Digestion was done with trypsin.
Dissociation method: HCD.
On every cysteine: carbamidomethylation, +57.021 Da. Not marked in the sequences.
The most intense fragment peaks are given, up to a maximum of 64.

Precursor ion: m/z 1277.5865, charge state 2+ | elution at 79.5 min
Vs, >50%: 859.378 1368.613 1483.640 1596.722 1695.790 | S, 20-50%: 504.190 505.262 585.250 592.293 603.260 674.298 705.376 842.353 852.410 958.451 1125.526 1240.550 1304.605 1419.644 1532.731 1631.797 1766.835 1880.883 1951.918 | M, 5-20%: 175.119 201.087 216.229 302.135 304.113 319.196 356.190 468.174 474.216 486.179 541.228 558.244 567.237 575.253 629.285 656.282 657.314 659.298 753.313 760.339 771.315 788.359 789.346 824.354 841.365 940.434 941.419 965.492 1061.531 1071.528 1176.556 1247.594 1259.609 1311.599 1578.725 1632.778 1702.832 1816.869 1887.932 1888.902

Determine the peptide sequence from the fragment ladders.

Precursor m/z = 1277.5865, charge = 2+, neutral mass = 2553.158 Da.

y series from the C-terminal end, starting value H2O + H+ (19.018):
y? 319.196: +300.178 = a gap that this step does not resolve
y? 505.262: +186.066 = a mass that would fit W, or A + D, or E + G
y? 592.293: +87.031 = S
y? 705.376: +113.083 = L/I
y? 852.410: +147.034 = M(+15.99)
y? 965.492: +113.082 = L/I
y? 1125.526: +160.034 = C(+57.02)
y? 1240.550: +115.024 = D
y? 1311.599: +71.049 = A
y? 1368.613: +57.014 = G
y? 1483.640: +115.027 = D
y? 1596.722: +113.082 = L/I
y? 1695.790: +99.068 = V
y? 1766.835: +71.045 = A
y? 1880.883: +114.048 = N
y? 1951.918: +71.035 = A
Final y -> MH+: 602.25 = a gap that this step does not resolve

Beginning at a proton (1.007), read the b ions from the N-terminus:
b2 201.087: +200.080 = a mass that would fit A + E
b3 302.135: +101.048 = T
b5 504.190: +202.055 = a mass that would fit D + S
b6 603.260: +99.070 = V
b7 674.298: +71.038 = A
b9 859.378: +185.080 = a mass that would fit A + N, or G + Q
b10 958.451: +99.073 = V
b11 1071.528: +113.077 = L/I

Result: [200.080 Da]T[202.055 Da]VANAVLDGADCLM[Oxidation]LS[186.066 Da][300.178 Da], incomplete where a mass is shown. L stands for leucine or isoleucine, which have the same mass.

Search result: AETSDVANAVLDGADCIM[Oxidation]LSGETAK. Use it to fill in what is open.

200.080 Da is AE, whose residues add up to 200.080.
202.055 Da is SD, whose residues add up to 202.059.
186.066 Da is GE, whose residues add up to 186.064.
300.178 Da is TAK, whose residues add up to 300.180.
Total: 2553.157 Da calculated, 2553.158 Da from the precursor.

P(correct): 0.99
Annotated peaks: 201.087 [b2], 302.135 [b3], 304.113 [internal TSD], 319.196 [y3], 356.190 [internal VANA], 486.179 [b5-H2O], 504.190 [b5], 505.262 [y5], 585.250 [b6-H2O], 592.293 [y6], 603.260 [b6], 656.282 [b7-H2O], 674.298 [b7], 705.376 [y7], 771.315 [b8-NH3], 841.365 [b9-H2O], 842.353 [b9-NH3], 852.410 [y8], 859.378 [b9], 940.434 [b10-H2O], 941.419 [b10-NH3], 958.451 [b10], 965.492 [y9], 1061.531 [y10-CH4SO], 1071.528 [b11], 1125.526 [y10], 1176.556 [y11-CH4SO], 1240.550 [y11], 1247.594 [y12-CH4SO], 1304.605 [y13-CH4SO], 1311.599 [y12], 1368.613 [y13], 1419.644 [y14-CH4SO], 1483.640 [y14], 1532.731 [y15-CH4SO], 1578.725 [y15-H2O], 1596.722 [y15], 1631.797 [y16-CH4SO], 1695.790 [y16], 1702.832 [y17-CH4SO], 1766.835 [y17], 1816.869 [y18-CH4SO], 1880.883 [y18], 1951.918 [y19]